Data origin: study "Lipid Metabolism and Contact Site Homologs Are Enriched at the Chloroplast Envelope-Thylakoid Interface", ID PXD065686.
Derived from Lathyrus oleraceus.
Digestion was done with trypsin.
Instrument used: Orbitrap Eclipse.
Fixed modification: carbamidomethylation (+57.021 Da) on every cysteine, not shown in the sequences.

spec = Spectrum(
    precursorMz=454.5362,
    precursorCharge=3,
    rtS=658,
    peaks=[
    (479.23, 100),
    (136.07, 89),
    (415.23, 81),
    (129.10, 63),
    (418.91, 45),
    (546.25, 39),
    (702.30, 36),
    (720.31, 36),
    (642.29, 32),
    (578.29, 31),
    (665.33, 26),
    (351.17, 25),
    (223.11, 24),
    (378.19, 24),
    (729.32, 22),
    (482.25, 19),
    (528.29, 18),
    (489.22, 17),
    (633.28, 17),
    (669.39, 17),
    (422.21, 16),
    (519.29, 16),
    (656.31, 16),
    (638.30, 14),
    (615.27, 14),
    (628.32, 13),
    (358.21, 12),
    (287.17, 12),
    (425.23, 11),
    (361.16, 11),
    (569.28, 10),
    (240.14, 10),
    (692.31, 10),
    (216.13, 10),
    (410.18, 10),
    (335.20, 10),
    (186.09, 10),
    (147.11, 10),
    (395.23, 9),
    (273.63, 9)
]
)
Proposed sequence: RM(+15.99)GQGSSYGAGM(+15.99)K - confident, 99%
Modified residues: oxidation on M2 and oxidation on M12; Error: +0.3 ppm; Bond coverage: 9 of 12; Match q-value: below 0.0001; Neutral mass: 1360.587 Da
Annotation: y1 147.11, y3 351.17, y4 422.21, y5 479.23, y6 642.29, y7 729.32, b3 361.16, b4 489.22, b5 546.25, b5^2 273.63, b6 633.28, b7 720.31, y1-H2O 129.10, y3-CH4SO 287.17, y4-CH4SO 358.21, y5-CH4SO 415.23, y6-CH4SO 578.29, y7-CH4SO 665.33, b4-CH4SO 425.23, b5-CH4SO 482.25, b6-CH4SO 569.28, b6-H2O 615.27, b7-CH4SO 656.31, b7-H2O 702.30, a7 692.31, internal GQ 186.09, Y immonium 136.07